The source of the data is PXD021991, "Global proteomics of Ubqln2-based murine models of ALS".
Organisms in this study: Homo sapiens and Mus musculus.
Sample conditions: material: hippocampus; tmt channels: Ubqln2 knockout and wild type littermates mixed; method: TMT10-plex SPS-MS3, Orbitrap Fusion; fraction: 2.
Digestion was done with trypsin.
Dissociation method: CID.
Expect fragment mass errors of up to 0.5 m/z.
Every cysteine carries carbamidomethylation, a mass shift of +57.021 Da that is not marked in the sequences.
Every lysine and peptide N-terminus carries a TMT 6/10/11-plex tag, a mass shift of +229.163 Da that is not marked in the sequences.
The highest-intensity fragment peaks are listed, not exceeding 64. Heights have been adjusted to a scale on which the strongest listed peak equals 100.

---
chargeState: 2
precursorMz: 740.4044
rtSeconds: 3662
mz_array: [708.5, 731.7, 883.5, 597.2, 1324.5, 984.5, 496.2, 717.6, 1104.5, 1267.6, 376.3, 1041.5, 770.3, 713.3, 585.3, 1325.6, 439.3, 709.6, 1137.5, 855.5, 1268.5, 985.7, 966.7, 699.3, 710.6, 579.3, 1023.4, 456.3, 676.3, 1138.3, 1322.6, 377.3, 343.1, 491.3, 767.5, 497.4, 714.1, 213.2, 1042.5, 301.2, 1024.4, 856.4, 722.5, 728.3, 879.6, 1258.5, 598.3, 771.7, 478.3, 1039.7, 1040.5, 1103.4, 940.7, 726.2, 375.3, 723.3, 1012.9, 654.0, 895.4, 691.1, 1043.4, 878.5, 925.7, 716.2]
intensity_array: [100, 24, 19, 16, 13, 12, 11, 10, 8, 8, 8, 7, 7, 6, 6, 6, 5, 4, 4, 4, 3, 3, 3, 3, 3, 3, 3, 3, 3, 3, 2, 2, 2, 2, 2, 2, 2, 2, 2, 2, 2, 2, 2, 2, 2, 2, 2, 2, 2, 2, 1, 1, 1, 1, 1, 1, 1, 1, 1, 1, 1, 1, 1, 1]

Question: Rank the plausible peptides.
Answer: LLEQGITGPEGH - 0.99

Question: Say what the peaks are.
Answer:
- 343.1: b1
- 456.3: b2
- 496.2: y5
- 579.3: y6-H2O
- 585.3: b3
- 597.2: y6
- 598.3: y6 M+1
- 713.3: b4
- 714.1: b4 M+1
- 731.7: prec-H2O^2
- 770.3: b5
- 855.5: a6
- 883.5: b6
- 966.7: b7-H2O
- 984.5: b7
- 1041.5: b8
- 1042.5: b8 M+1
- 1137.5: y11
- 1138.3: y11 M+1
- 1267.6: b10
- 1268.5: b10 M+1
- 1324.5: b11
- 1325.6: b11 M+1

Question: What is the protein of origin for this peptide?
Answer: Dihydropyrimidinase-related protein 4 (Dpysl4, O35098, Mus musculus), residues 212 to 223.